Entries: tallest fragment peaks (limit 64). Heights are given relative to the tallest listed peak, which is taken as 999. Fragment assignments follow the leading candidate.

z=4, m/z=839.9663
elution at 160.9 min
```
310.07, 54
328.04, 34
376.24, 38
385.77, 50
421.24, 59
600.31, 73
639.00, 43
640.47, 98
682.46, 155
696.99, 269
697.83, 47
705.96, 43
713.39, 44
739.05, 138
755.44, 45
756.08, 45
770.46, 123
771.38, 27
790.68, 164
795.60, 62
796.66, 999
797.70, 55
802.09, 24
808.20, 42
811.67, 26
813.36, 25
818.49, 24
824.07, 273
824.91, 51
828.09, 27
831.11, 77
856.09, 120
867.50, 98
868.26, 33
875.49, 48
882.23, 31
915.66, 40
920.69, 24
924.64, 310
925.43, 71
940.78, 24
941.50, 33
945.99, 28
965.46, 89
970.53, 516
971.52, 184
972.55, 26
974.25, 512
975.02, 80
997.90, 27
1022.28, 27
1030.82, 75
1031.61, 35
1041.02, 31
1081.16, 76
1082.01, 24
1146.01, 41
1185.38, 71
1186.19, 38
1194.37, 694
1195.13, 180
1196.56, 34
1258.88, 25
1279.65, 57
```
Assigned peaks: 682.46 y(12)++; 739.05 y(13)++ +I; 824.07 y(15)++ +GL; 867.50 y(16)++ +S; 924.64 y(17)++ +N; 974.25 y(18)++ +V; 1030.82 y(19)++ +I; 1194.37 y(22)++ +PET; 796.66 y(22)+++; 600.31 b(4)+; 713.39 b(5)+ +L; 770.46 b(6)+ +G; 970.53 b(8)+ +AE; 1196.56 b(10)+ +PE; 856.09 b(15)++; 1041.02 b(19)++; 790.68 y(22)-H2O+++; 1279.65 b(11)-H2O+; 965.46 y(18)-H2O++ or y(18)-NH3++; 771.38 b(6)+ 13C; 971.52 b(8)+ 13C
Proposed peptides:
1. (tmt)-AGLELGAEPETIVNSGLISPEGLAIDHIRR, probability 0.99
Modifications: a TMT 6/10/11-plex tag on the N-terminus | Chemical formula: C144[13C]4H247N40[15N]O47 | Error: +1.7 ppm | Source protein: Nidogen-2 (NID2, Q14112) | Protein positions: 1169-1198 | Taxon: Homo sapiens | Measured neutral mass: 3355.836 Da | Residues whose order the peaks leave open: A1-E4, A7-E8, P9-E10, G16-L17, P20-R30

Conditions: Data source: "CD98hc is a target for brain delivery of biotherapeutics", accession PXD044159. Derived from Homo sapiens. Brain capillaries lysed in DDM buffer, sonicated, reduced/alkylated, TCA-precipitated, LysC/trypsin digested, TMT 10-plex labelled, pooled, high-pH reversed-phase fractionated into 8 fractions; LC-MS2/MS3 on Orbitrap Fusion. Peptides were generated by digestion with trypsin. These are CID spectra acquired on Orbitrap Fusion. Fragments were measured at unit resolution, so match them within 0.5 m/z.